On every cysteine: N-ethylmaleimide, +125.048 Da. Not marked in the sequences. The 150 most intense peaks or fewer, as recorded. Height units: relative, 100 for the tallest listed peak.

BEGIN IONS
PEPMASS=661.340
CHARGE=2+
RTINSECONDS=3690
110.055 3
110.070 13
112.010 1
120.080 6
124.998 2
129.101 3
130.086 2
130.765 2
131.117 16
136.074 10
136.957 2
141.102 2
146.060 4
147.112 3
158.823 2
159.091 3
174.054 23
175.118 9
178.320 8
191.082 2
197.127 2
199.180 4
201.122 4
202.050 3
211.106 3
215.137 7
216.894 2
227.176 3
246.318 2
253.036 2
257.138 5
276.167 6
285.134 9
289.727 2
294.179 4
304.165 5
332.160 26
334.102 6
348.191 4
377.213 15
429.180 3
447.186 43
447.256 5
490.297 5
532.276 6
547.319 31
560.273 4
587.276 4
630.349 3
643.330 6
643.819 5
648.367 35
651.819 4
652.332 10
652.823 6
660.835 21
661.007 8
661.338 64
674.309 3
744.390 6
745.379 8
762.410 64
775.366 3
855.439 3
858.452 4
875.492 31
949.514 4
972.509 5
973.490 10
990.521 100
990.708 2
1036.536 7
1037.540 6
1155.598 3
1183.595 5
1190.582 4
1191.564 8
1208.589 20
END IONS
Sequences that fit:
#1 LW[Dioxidation]DLNTGLTTR, probability 90%
Elemental formula: C57H92N16O20
Theoretical neutral mass: 1320.6674 Da
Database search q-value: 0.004
Measured neutral mass: 1320.665 Da
Annotated peaks: y9 990.521, y7 762.410, p^2 661.338, b3 447.186, y6 648.367, y8 875.492, y5 547.319, b2 332.160, y10 1208.589, y3 377.213, y9-17 973.490, p-18^2 652.332, y1 175.118, y10-17 1191.564, y7-17 745.379, internal-LT 215.137, internal-W[Dioxidation]D 334.102, a4 532.276, p-17^2 652.823, y2 276.167, y9-18 972.509, y4 490.297, a2 304.165, b4 560.273, y10-18 1190.582, b3-18 429.180, immonium W 159.091, b5 674.309, b6 775.366, y6-18 630.349, internal-LT-18 197.127

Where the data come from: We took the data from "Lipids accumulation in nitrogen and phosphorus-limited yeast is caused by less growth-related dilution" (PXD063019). Species listed for the study: Yarrowia lipolytica and Rhodotorula toruloides. Recorded for this sample: strain: IFO0880; material: cells; method: label-free data-dependent acquisition, Orbitrap Fusion Lumos. The protein sample was treated with trypsin for digestion. Fragmentation was carried out by HCD.